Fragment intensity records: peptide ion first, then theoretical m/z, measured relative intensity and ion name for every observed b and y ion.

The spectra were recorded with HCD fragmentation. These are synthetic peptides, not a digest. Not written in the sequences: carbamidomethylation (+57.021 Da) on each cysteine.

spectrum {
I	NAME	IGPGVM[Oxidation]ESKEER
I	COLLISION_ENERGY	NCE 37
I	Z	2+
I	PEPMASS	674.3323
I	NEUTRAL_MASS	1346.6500
    m/z (Th)          int          ion
     171.113           70           b2
     175.119          320           y1
     268.166           20           b3
     304.162          460           y2
     325.187           40           b4
     424.255           40           b5
     433.204          100           y3
     462.708          140         y7++
     512.242          120         y8++
     540.753          130         y9++
     561.299          120           y4
     589.280          999        y10++
     617.790          490        y11++
     648.331          430           y5
     777.374          440           y6
     924.409          430           y7
    1023.478           60           y8
    1080.499          250           y9
    1177.552           30          y10
    1234.573           40          y11
}

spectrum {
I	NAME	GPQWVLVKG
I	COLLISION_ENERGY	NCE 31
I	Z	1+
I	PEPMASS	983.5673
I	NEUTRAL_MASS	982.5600
    m/z (Th)          int          ion
     204.134          170           y2
     283.140          400           b3
     303.203           60           y3
     416.287          230           y4
     469.219          659           b4
     515.355          200           y5
     568.288          829           b5
     681.372          999           b6
     701.434          130           y6
     780.440          659           b7
     908.535           60           b8
}

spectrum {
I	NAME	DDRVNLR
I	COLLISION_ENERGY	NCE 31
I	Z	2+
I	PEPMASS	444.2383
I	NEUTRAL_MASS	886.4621
    m/z (Th)          int          ion
     175.119          180           y1
     231.061           40           b2
     288.203           30           y2
     329.211          450         y5++
     386.725          999         y6++
     387.162           40           b3
     402.246          120           y3
     486.231           20           b4
     501.314          150           y4
     600.274           90           b5
     713.358           60           b6
}

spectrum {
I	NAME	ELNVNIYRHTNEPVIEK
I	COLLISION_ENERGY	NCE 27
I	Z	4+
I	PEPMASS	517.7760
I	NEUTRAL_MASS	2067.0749
    m/z (Th)          int          ion
     147.113          126           y1
     243.134           63           b2
     276.155           63           y2
     293.184          105         y5++
     389.239          210           y3
     462.577           11       y11+++
     465.251           42         y8++
     488.308           63           y4
     500.272           84       y12+++
     538.286          526       y13+++
     571.309          410       y14+++
     585.361          137           y5
     598.316           84       b15+++
     609.323          999       y15+++
     611.831           11        y10++
     641.330           32       b16+++
     647.018           53       y16+++
     693.362          158        y11++
     714.403           21           y6
     749.904           84        y12++
     806.926          284        y13++
     828.446           32           y7
     840.429           32        b14++
     856.460           21        y14++
}

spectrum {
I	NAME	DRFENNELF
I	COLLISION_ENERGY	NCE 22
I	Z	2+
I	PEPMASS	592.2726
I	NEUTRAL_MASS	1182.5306
    m/z (Th)          int          ion
     166.086          370           y1
     272.135           20           b2
     279.170          200           y2
     388.670           50         b6++
     453.191          480         b7++
     509.733          110         b8++
     548.246           40           b4
     662.289           50           b5
     776.332          110           b6
     905.375          999           b7
    1018.459          519           b8
}

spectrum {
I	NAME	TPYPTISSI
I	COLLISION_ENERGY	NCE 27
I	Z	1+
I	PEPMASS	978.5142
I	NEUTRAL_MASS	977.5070
    m/z (Th)          int          ion
     199.108          130           b2
     219.134           20           y2
     306.166           20           y3
     362.171          210           b3
     419.250           30           y4
     459.224           80           b4
     520.298           10           y5
     560.271          150           b5
     617.350          999           y6
     673.356          280           b6
     760.388          130           b7
     780.414          280           y7
     847.420           60           b8
     877.467           80           y8
}

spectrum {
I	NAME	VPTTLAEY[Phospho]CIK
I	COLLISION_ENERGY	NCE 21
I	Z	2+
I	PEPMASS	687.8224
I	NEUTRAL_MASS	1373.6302
    m/z (Th)          int          ion
     147.113          100           y1
     197.128          100           b2
     298.176           90           b3
     399.224           70           b4
     420.228           10           y3
     488.714           40         y7++
     512.308          220           b5
     583.345           90           b6
     589.762          110         y9++
     638.288          999        y10++
     663.257           80           y4
     712.388           60           b7
     792.300          140           y5
     863.337          470           y6
     955.417           20           b8
     976.421          160           y7
    1077.469          130           y8
    1115.448           20           b9
    1178.516          160           y9
    1228.532           70          b10
    1275.569           40          y10
}

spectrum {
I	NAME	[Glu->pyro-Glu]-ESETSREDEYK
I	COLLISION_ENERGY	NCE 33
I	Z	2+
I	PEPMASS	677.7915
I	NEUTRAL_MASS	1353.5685
    m/z (Th)          int          ion
     147.113          769           y1
     199.071           50           b2
     310.176          889           y2
     328.114           60           b3
     401.172           40         b7++
     429.162           80           b4
     439.219          160           y3
     458.686           10         b8++
     463.714           30         y7++
     514.238          100         y8++
     554.246           50           y4
     578.759           20         y9++
     622.276           10        y10++
     672.295           80           b6
     683.288           40           y5
     801.337           60           b7
     839.389           20           y6
     916.364          669           b8
     926.421           50           y7
    1045.407          999           b9
    1208.470          260          b10
}

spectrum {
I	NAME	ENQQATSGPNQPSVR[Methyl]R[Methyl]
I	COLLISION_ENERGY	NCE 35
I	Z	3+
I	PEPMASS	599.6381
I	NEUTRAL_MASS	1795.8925
    m/z (Th)          int          ion
     189.135          160           y1
     244.093           60           b2
     321.706           60         y5++
     372.151           50           b3
     385.735           20         y6++
     442.757           20         y7++
     491.283          180         y8++
     519.794          380         y9++
     563.310          549        y10++
     613.834          789        y11++
     642.405           70           y5
     649.352          999        y12++
     713.381          390        y13++
     777.411          150        y14++
}

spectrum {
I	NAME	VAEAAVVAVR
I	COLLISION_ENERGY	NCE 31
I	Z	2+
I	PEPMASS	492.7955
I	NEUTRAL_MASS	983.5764
    m/z (Th)          int          ion
     171.113          839           b2
     175.119           30           y1
     274.187           30           y2
     300.155          140           b3
     345.224          120           y3
     371.193           70           b4
     442.230           50           b5
     443.261           20         y9++
     444.293          280           y4
     541.298           30           b6
     543.361          250           y5
     614.398          320           y6
     685.436          350           y7
     814.478          999           y8
     885.515          340           y9
}

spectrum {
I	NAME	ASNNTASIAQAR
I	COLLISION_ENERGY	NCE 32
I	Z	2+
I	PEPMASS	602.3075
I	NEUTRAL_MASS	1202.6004
    m/z (Th)          int          ion
     159.076           80           b2
     175.119          130           y1
     246.156          160           y2
     273.119           50           b3
     374.215          170           y3
     387.162           80           b4
     445.252          609           y4
     488.210          110           b5
     558.336          290           y5
     559.247           20           b6
     645.368          989           y6
     716.405          999           y7
     817.453          450           y8
     931.496          230           y9
    1029.496           20          b11
    1045.538           50          y10
}

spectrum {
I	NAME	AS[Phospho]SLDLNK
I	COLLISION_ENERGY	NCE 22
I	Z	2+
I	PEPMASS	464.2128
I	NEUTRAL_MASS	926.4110
    m/z (Th)          int          ion
     147.113          360           y1
     239.043          340           b2
     261.156          290           y2
     301.679           90         y5++
     345.195           80         y6++
     374.240          519           y3
     439.159           40           b4
     489.267          999           y4
     602.351          569           y5
     689.383          959           y6
     856.381          270           y7
}

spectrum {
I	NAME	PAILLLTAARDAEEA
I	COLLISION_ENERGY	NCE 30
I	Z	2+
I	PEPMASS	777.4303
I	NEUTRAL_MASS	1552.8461
    m/z (Th)          int          ion
     169.097          759           b2
     282.181          999           b3
     348.140           10           y3
     395.265          789           b4
     508.349          490           b5
     568.345           40        b11++
     603.864           20        b12++
     621.433          130           b6
     668.385           60        b13++
     690.305          110           y6
     722.481           50           b7
     732.906           30        b14++
     761.342          220           y7
     832.380          310           y8
     933.427          799           y9
    1020.656           30          b10
    1046.511          789          y10
    1135.683           20          b11
    1159.595          549          y11
    1206.720           40          b12
    1272.679          350          y12
    1335.763           90          b13
    1385.763          100          y13
    1456.801           40          y14
}

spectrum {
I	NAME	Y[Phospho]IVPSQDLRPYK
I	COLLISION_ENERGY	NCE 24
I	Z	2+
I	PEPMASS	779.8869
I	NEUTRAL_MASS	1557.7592
    m/z (Th)          int          ion
     147.113           20           y1
     357.121          220           b2
     407.229           80           y3
     456.189          140           b3
     552.296          999         y9++
     563.330           30           y4
     601.830          250        y10++
     676.414           50           y5
     791.441           30           y6
     883.360           20           b7
     919.500           10           y7
     996.444           10           b8
    1006.532           20           y8
    1103.584          519           y9
    1152.545           80           b9
    1202.653           20          y10
    1412.661           20          b11
}